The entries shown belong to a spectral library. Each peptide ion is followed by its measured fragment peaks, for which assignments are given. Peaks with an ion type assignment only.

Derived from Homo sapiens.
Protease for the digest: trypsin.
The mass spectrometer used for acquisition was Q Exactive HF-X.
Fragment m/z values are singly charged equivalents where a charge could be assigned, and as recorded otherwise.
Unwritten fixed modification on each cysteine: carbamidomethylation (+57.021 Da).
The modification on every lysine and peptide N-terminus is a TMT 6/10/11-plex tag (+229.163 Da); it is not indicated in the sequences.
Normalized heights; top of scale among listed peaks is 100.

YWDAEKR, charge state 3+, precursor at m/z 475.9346
102.055	10	immonium E
112.087	7	immonium R-NH3
136.076	16	immonium Y
158.093	9	y1-NH3
159.092	17	immonium W
173.093	7	AE-CO internal
175.119	51	y1
201.087	3	AE internal
230.171	100	whole tag
365.240	11	a1
393.234	25	b1
424.247	3	y5(2+)
515.352	10	y2-NH3
532.379	65	y2
551.320	11	a2
579.314	8	b2
644.394	3	y3-NH3
694.342	58	b3
715.431	8	y4-NH3
732.458	79	y4
765.379	8	b4
830.458	3	y5-NH3
866.425	4	a5
894.422	6	b5
1033.565	10	y6
1425.792	42	prec
Match probability: 99%

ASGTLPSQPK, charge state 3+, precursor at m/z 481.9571
101.071	17	immonium Q
230.171	96	whole tag
237.169	13	y2(2+)
273.213	4	a1
295.141	9	PSQ-H2O internal
301.208	10	b1
313.151	6	PSQ internal
376.277	39	y1
388.240	6	b2
445.262	15	b3
473.330	100	y2
518.314	27	a4
528.299	15	b4-H2O
546.310	74	b4
583.379	8	y3-H2O
584.361	7	y3-NH3
631.399	20	a5
641.384	6	b5-H2O
659.395	36	b5
671.394	3	y4-NH3
688.422	6	y4
Match probability: 99%

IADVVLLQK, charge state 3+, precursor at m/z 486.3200
101.071	4	immonium Q
230.171	46	whole tag
244.158	9	y2-NH3(2+)
315.260	3	a1
343.255	6	b1
358.266	16	y1-H2O
376.277	88	y1
414.292	4	b2
504.336	100	y2
529.320	61	b3
600.393	27	y3-NH3
617.420	44	y3
628.388	49	b4
727.457	16	b5
730.506	11	y4
Match probability: 99%

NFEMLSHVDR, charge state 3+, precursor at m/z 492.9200
102.055	8	immonium E
104.053	10	immonium M
110.071	20	immonium H
120.081	12	immonium F
175.119	25	y1
230.171	100	whole tag
290.146	4	y2
324.167	4	SHV internal
344.214	13	b1
389.215	10	y3
463.288	6	a2
491.282	15	b2
526.274	12	y4
592.330	6	a3
613.306	13	y5
620.325	27	b3
751.366	8	b4
Match probability: 99%